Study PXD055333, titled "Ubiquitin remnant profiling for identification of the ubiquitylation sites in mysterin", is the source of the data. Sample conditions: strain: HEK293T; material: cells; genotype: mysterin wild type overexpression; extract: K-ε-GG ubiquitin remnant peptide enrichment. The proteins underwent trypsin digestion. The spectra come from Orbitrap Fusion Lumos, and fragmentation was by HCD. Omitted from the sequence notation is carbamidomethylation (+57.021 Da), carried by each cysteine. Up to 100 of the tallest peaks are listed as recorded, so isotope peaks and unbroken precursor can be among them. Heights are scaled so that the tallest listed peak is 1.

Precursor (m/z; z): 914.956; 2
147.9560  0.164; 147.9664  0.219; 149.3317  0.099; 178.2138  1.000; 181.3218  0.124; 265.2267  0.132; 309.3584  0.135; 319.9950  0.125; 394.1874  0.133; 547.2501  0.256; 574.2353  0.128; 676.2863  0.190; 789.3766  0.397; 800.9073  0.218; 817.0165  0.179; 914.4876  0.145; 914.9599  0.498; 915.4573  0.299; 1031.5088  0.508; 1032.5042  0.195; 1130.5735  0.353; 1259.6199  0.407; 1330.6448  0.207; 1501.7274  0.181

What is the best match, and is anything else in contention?
LDVGNAEVK(gg)LEEENR (0.99)

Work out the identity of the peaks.
  547.2501 y4
  676.2863 y5
  789.3766 y6
  1031.5088 y7
  1130.5735 y8
  1259.6199 y9
  1330.6448 y10
  1501.7274 y12
  800.9073 y13 2+
  914.9599 prec 2+
  915.4573 prec 2+ isotope
  1032.5042 y7 isotope